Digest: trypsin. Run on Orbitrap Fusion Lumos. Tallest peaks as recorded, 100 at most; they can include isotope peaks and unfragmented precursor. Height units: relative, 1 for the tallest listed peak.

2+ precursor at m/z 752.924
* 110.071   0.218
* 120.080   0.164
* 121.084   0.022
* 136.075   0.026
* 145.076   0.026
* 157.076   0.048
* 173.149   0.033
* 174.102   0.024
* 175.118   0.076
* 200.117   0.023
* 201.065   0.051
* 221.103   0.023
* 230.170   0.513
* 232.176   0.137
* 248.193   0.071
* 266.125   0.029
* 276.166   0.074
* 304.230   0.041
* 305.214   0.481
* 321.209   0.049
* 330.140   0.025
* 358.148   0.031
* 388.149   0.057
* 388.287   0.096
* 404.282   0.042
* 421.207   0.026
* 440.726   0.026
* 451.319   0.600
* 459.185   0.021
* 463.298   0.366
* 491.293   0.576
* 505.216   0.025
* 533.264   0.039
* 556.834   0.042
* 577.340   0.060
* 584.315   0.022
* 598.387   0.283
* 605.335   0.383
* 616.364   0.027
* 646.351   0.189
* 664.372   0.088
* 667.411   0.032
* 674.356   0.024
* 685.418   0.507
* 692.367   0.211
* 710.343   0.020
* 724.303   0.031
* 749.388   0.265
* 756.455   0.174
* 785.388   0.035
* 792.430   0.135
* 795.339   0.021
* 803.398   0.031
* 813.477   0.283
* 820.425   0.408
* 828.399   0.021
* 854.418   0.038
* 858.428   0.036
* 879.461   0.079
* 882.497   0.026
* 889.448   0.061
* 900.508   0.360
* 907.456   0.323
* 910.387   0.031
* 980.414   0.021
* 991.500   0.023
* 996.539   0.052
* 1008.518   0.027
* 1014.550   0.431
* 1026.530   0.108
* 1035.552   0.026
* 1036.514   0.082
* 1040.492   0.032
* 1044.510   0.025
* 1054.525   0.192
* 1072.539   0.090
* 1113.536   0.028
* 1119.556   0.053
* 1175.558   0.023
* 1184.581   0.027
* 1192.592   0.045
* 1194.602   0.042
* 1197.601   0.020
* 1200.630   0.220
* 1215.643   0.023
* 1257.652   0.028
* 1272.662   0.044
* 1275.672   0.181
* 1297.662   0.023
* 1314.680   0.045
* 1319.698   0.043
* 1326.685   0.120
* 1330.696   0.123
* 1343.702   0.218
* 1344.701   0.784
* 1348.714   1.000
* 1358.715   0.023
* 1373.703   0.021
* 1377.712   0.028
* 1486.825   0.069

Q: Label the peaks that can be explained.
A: {"451.319": "y1", "598.387": "y2", "685.418": "y3", "756.455": "y4", "813.477": "y5", "900.508": "y6", "1014.550": "y7", "491.293": "b1", "605.335": "b2", "692.367": "b3", "749.388": "b4", "820.425": "b5", "907.456": "b6", "1054.525": "b7", "667.411": "y3-H2O", "882.497": "y6-H2O", "996.539": "y7-H2O", "674.356": "b3-H2O", "803.398": "b5-NH3", "889.448": "b6-H2O", "1036.514": "b7-H2O", "463.298": "a1", "577.340": "a2", "664.372": "a3", "792.430": "a5", "879.461": "a6", "1026.530": "a7", "330.140": "internal NSGA", "120.080": "immonium F", "305.214": "whole tag", "121.084": "immonium F isotope"}

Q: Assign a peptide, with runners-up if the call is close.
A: [TMTpro]-WNSGASFK[TMTpro], probability 99%